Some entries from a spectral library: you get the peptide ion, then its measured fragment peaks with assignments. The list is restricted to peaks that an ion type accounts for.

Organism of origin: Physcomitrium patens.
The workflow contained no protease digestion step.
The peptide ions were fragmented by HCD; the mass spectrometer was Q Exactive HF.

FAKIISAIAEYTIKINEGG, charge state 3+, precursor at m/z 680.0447
  731.445: 999 (b7)
  831.458: 819 (y8)
  730.411: 767 (y7)
  617.327: 691 (y6)
  844.531: 673 (b8)
  994.523: 504 (y9)
  1044.610: 491 (b10)
  915.564: 330 (b9)
  244.093: 300 (y3-H2O)
  573.376: 277 (b5)
  201.087: 262 (int. AE)
  460.293: 219 (b4)
  422.768: 208 (b8^2+)
  265.119: 206 (int. YT)
  458.287: 202 (b9^2+)
  485.273: 172 (int. KINE)
  376.148: 169 (y4)
  814.433: 135 (y8-NH3)
  366.227: 132 (b7^2+)
  173.092: 132 (int. AE-CO)
  826.514: 131 (b8-H2O)
  713.440: 129 (b7-H2O)
  976.510: 117 (y9-H2O)
  1123.564: 113 (y10)
  347.209: 107 (b3)
  456.320: 107 (int. TIKI)
  1105.555: 101 (y10-H2O)
  497.764: 98 (y9^2+)
  293.114: 93 (int. EY)
  832.000: 88 (b15^2+)
  242.186: 88 (int. KI)
  187.145: 82 (int. TI-CO)
  660.411: 81 (b6)
  228.132: 79 (int. IN)
  357.222: 75 (b7-H2O^2+)
  465.198: 72 (int. AEYT)
  600.303: 70 (y6-NH3)
  200.140: 68 (int. AK)
  262.103: 67 (y3)
  215.139: 63 (int. TI)
  355.271: 62 (int. KII)
Assignment confidence: 99%